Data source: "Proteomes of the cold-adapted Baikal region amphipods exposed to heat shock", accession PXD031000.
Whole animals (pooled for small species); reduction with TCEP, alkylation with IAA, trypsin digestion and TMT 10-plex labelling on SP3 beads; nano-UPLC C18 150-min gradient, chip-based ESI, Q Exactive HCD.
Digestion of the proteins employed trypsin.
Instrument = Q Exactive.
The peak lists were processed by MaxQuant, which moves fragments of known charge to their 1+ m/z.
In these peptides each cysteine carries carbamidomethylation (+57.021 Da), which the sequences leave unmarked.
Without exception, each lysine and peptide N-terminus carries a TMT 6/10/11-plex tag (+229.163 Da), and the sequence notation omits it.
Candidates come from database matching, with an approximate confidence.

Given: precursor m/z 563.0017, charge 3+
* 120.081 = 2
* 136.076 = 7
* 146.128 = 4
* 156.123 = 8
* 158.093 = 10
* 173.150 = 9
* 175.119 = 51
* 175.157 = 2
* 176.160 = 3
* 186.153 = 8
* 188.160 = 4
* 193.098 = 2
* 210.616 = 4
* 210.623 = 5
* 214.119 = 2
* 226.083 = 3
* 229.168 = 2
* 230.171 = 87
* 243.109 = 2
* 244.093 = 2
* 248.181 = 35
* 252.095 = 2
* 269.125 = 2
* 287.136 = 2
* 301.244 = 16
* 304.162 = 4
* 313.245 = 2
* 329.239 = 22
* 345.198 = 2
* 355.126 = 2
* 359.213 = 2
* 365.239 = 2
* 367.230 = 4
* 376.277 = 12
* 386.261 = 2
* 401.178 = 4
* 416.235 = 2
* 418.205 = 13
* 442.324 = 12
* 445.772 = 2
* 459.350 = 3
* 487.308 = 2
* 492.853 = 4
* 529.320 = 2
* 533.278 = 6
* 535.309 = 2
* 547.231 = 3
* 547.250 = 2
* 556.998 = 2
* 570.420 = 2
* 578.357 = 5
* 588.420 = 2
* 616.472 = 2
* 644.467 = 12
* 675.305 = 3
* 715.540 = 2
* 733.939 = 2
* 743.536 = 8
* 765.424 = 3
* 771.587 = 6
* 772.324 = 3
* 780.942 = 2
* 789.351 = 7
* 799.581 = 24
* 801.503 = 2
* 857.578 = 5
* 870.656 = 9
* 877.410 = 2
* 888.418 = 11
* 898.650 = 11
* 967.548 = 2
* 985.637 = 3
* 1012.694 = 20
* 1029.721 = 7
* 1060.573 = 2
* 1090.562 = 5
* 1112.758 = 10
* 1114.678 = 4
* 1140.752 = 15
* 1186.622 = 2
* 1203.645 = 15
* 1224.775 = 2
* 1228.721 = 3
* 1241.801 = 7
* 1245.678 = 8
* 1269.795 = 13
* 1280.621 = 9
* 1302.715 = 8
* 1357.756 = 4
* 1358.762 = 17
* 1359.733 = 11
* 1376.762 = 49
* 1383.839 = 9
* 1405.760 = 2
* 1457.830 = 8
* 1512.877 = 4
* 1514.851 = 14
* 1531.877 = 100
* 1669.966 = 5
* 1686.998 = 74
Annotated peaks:
m/z 158.093: y(1)-NH3
m/z 175.119: y(1)
m/z 230.171: tag ion
m/z 287.136: y(2)-NH3
m/z 301.244: a(1)
m/z 304.162: y(2)
m/z 329.239: b(1)
m/z 401.178: y(3)-NH3
m/z 418.205: y(3)
m/z 442.324: b(2)
m/z 547.250: y(4)
m/z 556.998: parent-H2O^3
m/z 570.420: int(LKV)
m/z 675.305: y(5)
m/z 771.587: a(3)
m/z 772.324: y(6)-NH3
m/z 789.351: y(6)
m/z 799.581: b(3)
m/z 870.656: a(4)
m/z 888.418: y(7)
m/z 898.650: b(4)
m/z 1012.694: b(5)
m/z 1112.758: a(6)
m/z 1140.752: b(6)
m/z 1241.801: a(7)
m/z 1245.678: y(8)
m/z 1269.795: b(7)
m/z 1358.762: y(9)
m/z 1383.839: b(8)
m/z 1512.877: b(9)
m/z 1686.998: parent
Assignment: VLKVNQENER
Estimated confidence: almost certain, 99%
PTMs: only the fixed ones
Elemental formula: C67[13C]8H129N19[15N]2O22
Explained intensity: 51%
Bond coverage: 9 of 9
Observed mass: 1685.983 Da